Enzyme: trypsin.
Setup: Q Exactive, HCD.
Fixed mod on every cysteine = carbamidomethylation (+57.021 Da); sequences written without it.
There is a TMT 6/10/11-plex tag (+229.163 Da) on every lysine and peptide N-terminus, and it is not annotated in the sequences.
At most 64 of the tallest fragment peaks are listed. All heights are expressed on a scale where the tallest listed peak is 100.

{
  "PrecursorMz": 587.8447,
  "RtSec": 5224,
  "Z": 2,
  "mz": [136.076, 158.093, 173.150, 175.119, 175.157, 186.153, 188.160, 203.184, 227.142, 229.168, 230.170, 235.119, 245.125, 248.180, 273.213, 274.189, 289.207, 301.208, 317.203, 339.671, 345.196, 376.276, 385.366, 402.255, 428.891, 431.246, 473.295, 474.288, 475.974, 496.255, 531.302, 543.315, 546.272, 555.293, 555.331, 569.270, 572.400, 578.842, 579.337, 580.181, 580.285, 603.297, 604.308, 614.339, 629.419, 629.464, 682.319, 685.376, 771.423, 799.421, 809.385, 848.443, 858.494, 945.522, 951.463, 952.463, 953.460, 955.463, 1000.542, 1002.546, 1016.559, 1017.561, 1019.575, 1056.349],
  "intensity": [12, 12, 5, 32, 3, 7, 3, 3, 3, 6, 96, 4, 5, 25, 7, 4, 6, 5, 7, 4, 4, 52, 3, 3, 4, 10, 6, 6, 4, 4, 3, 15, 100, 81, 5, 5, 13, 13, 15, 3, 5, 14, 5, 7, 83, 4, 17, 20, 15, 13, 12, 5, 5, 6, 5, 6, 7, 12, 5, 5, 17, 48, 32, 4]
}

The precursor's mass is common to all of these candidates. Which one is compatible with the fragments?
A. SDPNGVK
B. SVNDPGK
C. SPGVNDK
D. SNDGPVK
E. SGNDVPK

Option: D; peptide: SNDGPVK. The matched b and y ions number 4 for A, 4 for B, 4 for C, 9 for D and 6 for E.

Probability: 85%
Annotated peaks:
ion	m/z
y1	376.276
y3	572.400
y4	629.419
y6	858.494
b1	317.203
b2	431.246
b3	546.272
b4	603.297
b6	799.421
a1	289.207
a6	771.423
prec-H2O++	578.842
prec-NH3++	579.337
whole tag	230.170